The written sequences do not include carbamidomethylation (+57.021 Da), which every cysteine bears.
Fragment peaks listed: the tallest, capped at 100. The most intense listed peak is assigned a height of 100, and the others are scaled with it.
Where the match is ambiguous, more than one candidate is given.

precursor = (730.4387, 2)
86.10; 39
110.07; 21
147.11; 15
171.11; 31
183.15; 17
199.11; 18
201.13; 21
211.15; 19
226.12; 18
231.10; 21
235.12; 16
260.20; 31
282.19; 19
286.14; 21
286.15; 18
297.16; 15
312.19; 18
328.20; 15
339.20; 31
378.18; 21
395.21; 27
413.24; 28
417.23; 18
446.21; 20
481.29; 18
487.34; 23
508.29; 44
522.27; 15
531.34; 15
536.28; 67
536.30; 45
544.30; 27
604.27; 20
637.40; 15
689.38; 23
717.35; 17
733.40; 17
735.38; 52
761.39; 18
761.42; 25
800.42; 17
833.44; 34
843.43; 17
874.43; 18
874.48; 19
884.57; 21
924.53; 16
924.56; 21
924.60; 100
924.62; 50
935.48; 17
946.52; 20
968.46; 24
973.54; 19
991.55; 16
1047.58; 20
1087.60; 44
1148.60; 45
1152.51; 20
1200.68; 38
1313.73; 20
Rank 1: IGDLHPQIVNLLK (99%)
Share of listed intensity explained: 40% | Backbone bonds with an ion: 10 of 12 | Observed mass: 1458.863 Da | Order not shown by the fragments: I1-G2, P6-Q7
Annotation:
ion	m/z
L/I immonium	86.10
H immonium	110.07
y1	147.11
b2	171.11
y2	260.20
b3	286.14
int PQI	339.20
a5	508.29
y9++	531.34
b5	536.28
b10++	544.30
a7	733.40
b7	761.39
b8	874.48
y8	924.60
b9	973.54
b10	1087.60
b11	1200.68
b12	1313.73

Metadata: Sample from Homo sapiens. The proteins were cleaved with trypsin. Measured on TripleTOF 5600.